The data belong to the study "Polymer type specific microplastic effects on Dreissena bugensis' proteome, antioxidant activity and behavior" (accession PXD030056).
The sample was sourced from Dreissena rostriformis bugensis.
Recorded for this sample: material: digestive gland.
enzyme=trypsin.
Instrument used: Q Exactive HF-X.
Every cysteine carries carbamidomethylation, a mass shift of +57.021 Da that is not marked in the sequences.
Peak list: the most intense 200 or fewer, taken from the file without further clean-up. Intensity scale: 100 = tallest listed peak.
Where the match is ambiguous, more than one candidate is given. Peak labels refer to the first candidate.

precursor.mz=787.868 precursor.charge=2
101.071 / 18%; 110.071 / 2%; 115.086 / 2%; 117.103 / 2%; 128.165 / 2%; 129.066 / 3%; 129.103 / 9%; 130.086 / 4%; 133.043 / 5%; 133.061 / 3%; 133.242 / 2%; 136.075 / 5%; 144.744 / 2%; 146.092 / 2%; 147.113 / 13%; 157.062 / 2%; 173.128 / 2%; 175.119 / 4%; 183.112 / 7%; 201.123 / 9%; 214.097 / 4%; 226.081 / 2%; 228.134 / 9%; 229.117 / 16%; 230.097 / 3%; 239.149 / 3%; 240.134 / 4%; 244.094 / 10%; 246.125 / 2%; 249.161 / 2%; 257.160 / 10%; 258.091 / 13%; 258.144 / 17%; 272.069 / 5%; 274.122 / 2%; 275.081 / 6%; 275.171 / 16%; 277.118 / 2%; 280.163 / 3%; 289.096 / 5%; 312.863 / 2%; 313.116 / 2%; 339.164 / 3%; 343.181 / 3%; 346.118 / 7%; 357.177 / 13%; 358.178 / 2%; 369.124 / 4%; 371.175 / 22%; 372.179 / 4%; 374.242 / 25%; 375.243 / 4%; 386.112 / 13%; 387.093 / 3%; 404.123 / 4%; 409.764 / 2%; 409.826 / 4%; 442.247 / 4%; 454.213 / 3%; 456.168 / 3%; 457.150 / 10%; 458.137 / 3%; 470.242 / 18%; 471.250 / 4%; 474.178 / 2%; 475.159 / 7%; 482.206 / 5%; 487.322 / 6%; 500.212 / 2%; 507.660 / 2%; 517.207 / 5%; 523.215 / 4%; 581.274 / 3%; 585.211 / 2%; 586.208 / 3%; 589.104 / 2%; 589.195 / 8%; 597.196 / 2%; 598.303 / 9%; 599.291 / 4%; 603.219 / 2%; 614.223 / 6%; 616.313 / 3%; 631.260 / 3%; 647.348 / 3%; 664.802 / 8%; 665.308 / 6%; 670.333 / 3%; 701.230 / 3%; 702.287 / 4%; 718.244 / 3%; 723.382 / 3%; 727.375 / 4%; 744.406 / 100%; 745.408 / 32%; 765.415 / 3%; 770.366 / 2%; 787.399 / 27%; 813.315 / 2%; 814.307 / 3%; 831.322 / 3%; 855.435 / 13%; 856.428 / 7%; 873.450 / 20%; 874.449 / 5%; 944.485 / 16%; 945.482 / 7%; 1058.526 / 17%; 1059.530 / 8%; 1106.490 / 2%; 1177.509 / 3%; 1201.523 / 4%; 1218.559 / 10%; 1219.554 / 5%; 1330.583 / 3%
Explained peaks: -
Call: no reliable match